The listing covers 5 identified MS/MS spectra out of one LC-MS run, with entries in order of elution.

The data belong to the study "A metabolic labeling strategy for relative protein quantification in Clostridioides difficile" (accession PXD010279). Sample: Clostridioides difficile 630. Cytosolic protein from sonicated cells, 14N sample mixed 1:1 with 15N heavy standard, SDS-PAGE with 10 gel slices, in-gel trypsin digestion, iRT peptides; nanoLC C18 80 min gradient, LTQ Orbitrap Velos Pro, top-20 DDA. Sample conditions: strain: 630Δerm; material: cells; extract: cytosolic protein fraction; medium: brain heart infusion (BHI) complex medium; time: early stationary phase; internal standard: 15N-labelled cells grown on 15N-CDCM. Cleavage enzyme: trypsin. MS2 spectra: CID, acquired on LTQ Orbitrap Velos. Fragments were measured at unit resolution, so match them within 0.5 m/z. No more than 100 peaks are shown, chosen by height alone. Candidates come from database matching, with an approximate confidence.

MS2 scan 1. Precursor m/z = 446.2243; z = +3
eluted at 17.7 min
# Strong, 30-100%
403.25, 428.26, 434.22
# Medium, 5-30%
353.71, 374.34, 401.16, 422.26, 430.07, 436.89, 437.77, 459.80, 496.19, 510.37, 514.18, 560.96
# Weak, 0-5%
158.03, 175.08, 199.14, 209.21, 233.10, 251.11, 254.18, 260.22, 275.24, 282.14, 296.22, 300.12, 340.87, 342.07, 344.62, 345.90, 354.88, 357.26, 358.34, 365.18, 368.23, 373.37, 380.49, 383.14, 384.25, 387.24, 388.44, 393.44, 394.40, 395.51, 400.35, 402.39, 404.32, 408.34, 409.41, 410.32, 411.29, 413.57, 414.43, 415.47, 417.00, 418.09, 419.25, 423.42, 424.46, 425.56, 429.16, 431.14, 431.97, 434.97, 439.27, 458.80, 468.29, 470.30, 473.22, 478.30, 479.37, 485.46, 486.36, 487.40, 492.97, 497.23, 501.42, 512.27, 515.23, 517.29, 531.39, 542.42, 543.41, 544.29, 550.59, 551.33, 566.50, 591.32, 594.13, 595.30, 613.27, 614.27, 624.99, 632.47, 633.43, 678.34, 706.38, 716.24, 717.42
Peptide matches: {"ESTTIVDGSGDKK": "99%"}
Molecular formula: C54H93N15O24; Calculated mass: 1335.6518 Da; Precursor error: -0.5 ppm; Intensity explained: 37%; Taxon: Clostridioides difficile; Measured neutral mass: 1335.651 Da
Identified fragments: y(7)^2 at 353.71, b(4)-H2O at 401.16, y(8)^2 at 403.25, b(4) at 419.25, b(9)-H2O^2 at 436.89, y(9)^2 at 459.80, y(10)^2 at 510.37, b(5)-H2O at 514.18, b(5)-H2O isotope at 515.23, y(11)^2 at 560.96, b(6)-H2O at 613.27, b(6)-H2O isotope at 614.27

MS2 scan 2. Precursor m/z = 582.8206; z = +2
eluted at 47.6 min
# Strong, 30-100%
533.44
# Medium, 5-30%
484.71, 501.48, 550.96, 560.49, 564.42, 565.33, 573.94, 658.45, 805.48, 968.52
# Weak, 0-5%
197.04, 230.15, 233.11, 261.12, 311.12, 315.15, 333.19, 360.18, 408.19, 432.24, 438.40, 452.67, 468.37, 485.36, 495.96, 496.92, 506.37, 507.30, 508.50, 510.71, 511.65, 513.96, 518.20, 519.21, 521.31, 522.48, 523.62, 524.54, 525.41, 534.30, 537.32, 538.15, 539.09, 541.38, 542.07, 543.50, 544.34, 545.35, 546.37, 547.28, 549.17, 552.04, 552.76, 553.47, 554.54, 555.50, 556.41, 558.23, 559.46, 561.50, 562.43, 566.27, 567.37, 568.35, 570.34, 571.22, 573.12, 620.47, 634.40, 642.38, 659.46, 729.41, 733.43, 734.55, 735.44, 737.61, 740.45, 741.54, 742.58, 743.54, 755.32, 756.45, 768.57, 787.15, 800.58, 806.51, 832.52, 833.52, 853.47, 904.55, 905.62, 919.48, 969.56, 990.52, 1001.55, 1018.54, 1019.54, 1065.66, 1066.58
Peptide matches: {"VPYM(+15.99)LIVGEK": "99%"}
Molecular formula: C54H89N11O15S; Calculated mass: 1163.6260 Da; Precursor error: +0.5 ppm; Intensity explained: 52%; Taxon: Clostridioides difficile; Measured neutral mass: 1163.627 Da
Identified fragments: y(3) at 333.19, y(4) at 432.24, y(8)^2 at 484.71, y(9)^2 at 533.44, y(5) at 545.35, precursor-H2O^2 at 573.94, y(6) at 658.45, y(6) isotope at 659.46, b(6) at 733.43, b(6) isotope at 734.55, y(7) at 805.48, y(7) isotope at 806.51, b(7) at 832.52, b(7) isotope at 833.52, y(8) at 968.52, y(8) isotope at 969.56, b(9) at 1018.54, b(9) isotope at 1019.54, y(9) at 1065.66, y(9) isotope at 1066.58

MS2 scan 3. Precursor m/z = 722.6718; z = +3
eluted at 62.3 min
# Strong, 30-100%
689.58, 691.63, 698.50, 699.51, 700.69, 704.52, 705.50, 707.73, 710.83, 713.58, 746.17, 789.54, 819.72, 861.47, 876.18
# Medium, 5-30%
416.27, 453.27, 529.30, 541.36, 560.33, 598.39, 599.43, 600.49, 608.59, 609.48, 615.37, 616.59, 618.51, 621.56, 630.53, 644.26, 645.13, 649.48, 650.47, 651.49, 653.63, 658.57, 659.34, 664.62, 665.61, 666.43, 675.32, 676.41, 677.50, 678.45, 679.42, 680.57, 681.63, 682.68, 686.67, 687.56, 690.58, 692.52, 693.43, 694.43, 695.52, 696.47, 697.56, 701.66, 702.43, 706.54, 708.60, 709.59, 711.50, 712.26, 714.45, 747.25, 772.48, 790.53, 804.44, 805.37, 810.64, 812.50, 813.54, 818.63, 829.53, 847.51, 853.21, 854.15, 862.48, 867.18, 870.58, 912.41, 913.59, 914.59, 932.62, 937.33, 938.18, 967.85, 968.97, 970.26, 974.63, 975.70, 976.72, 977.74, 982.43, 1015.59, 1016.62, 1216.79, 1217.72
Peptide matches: {"SSQIIM(+15.99)LPGGFSAGDEPDGSGK": "90%"}
Molecular formula: C91H144N24O35S; Calculated mass: 2164.9947 Da; Precursor error: -0.5 ppm; Intensity explained: 26%; Taxon: Clostridioides difficile; Measured neutral mass: 2164.994 Da
Identified fragments: b(4) at 416.27, b(5) at 529.30, y(6) at 560.33, b(13)^2 at 653.63, b(6) at 676.41, b(6) isotope at 677.50, y(15)^2 or y(7) at 689.58, y(16)^2 at 746.17, b(7)-NH3 at 772.48, b(7) at 789.54, b(7) isotope at 790.53, y(8) at 804.44, y(8) isotope at 805.37, y(17)^2 at 819.72, y(9) at 861.47, y(9) isotope at 862.48, y(18)^2 at 876.18, y(10) or y(19)^2 at 932.62

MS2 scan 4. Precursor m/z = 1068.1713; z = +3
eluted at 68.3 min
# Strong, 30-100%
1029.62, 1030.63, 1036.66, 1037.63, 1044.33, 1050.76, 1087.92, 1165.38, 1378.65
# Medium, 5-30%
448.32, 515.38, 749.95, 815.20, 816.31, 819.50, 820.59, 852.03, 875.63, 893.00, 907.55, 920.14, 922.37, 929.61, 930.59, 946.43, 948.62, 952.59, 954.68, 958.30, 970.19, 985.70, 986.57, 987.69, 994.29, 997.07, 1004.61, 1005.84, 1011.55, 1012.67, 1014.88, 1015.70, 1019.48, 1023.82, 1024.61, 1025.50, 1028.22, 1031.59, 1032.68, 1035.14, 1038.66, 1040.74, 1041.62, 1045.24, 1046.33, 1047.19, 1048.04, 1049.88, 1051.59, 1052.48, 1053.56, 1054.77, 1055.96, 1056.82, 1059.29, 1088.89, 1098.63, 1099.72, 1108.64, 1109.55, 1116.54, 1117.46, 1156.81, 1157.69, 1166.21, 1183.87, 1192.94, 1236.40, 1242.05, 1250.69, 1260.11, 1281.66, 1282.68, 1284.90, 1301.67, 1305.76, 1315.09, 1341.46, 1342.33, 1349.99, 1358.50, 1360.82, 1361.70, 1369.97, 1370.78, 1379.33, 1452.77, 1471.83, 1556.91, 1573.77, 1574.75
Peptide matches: {"M(+15.99)NLLSEGILEDENVDENNQPINSGISVDK": "90%"}
Molecular formula: C132H216N36O54S; Calculated mass: 3201.4983 Da; Precursor error: -2.0 ppm; Intensity explained: 29%; Taxon: Clostridioides difficile; Measured neutral mass: 3201.492 Da
Identified fragments: y(4) at 448.32, y(10)^2 at 515.38, y(8) at 819.50, y(8) isotope at 820.59, y(18)^2 at 986.57, b(9) at 987.69, y(10)-H2O at 1011.55, y(10) at 1029.62, y(10) isotope at 1030.63, y(19)^2 at 1044.33, b(19)^2 at 1087.92, b(10)-H2O at 1098.63, y(20)^2 at 1108.64, b(10) at 1116.54, b(10) isotope at 1117.46, y(21)^2 at 1165.38, y(25)^2 at 1358.50, b(12) at 1360.82, b(14) at 1573.77, b(14) isotope at 1574.75

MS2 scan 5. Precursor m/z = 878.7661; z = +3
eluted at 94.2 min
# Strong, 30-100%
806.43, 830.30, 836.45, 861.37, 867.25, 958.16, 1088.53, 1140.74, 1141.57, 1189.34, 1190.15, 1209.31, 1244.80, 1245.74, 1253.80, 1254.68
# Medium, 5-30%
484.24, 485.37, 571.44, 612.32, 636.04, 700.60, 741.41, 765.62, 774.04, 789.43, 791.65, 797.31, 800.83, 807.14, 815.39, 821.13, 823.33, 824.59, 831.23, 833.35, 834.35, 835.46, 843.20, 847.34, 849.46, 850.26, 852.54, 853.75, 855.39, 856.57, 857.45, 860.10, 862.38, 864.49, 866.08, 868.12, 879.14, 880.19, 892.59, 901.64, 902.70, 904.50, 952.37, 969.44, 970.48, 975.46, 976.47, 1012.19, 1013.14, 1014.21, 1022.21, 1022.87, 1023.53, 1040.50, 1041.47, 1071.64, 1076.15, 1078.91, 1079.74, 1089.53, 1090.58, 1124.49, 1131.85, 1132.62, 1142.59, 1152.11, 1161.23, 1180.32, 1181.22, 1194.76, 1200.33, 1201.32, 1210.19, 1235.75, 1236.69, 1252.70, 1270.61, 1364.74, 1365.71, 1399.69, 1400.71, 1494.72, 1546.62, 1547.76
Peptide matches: {"KEGYNQIAAIFEETANNEKEHAK": "99%"}
Molecular formula: C114H176N32O40; Calculated mass: 2633.2722 Da; Precursor error: +1.6 ppm; Intensity explained: 49%; Taxon: Clostridioides difficile; Measured neutral mass: 2633.276 Da
Identified fragments: y(4) at 484.24, y(5) at 612.32, y(11)^2 at 636.04, y(12)^2 at 700.60, y(6) at 741.41, b(21)^3 at 806.43, b(7)-H2O at 815.39, y(14)^2 or b(22)^3 at 830.30, b(7) or b(15)^2 at 833.35, y(22)^3 at 836.45, y(7) at 855.39, y(15)^2 at 866.08, y(16)^2 at 901.64, b(8) at 904.50, y(17)^2 at 958.16, y(8) at 969.44, b(9) at 975.46, b(9) isotope at 976.47, b(18)^2 at 1012.19, y(18)^2 at 1022.21, y(9) at 1040.50, y(9) isotope at 1041.47, b(19)^2 at 1076.15, y(19)^2 at 1078.91, b(10) at 1088.53, b(10) isotope at 1089.53, b(20)^2 at 1140.74, y(21)^2 at 1189.34, b(21)^2 at 1209.31, b(11) or b(22)-H2O^2 at 1235.75, b(22)^2 at 1244.80, y(22)^2 at 1253.80, y(11) at 1270.61, b(12) at 1364.74, y(12) at 1399.69, y(12) isotope at 1400.71, y(13) at 1546.62, y(13) isotope at 1547.76